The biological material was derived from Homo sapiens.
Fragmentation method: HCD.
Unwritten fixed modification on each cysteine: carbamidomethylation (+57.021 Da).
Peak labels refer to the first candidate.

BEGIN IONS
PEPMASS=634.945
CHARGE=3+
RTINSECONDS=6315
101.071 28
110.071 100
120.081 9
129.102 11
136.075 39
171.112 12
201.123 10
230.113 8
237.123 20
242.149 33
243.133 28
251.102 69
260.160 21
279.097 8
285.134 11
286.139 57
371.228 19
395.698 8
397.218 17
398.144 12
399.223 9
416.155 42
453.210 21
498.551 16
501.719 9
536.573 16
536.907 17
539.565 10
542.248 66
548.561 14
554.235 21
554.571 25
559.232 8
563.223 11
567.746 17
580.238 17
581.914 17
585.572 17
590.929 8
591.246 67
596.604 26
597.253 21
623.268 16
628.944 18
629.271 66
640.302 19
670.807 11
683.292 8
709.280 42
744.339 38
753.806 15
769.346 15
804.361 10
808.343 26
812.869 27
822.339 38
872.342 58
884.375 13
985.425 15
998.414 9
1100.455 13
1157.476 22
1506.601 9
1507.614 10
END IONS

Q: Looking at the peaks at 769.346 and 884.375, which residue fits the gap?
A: Taking the difference yields 115.029, in agreement with aspartate (D), residue mass 115.027.

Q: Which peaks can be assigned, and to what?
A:
260.16: y2 +QL
397.22: y3 +H
640.30: y5 +NE
769.35: y6 +E
884.38: y7 +D
998.41: y8 +N
670.81: y11²⁺ +KVD
744.34: y12²⁺ +F
812.87: y13²⁺ +H
542.25: y13³⁺
596.60: y14³⁺ +Y
279.10: b2 +DY
416.16: b3 +H
563.22: b4 +F
395.70: b6²⁺ +KV
453.21: b7²⁺ +D
567.75: b9²⁺ +ND
1506.60: b12 +ENE
753.81: b12²⁺
822.34: b13²⁺ +H
242.15: y2-H2O
243.13: y2-NH3
804.36: y13-NH3²⁺
398.14: b3-H2O
501.72: b8-NH3²⁺
559.23: b9-NH3²⁺
251.10: a2
628.94: prec-H2O³⁺
629.27: prec-NH3³⁺
285.13: int. HF
101.07: Q immonium
110.07: H immonium
120.08: F immonium
136.08: Y immonium
1507.61: b12 isotope

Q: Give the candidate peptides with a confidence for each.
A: DYHFKVDNDENEHQL
Chance of being right: 99%
Competing matches: none found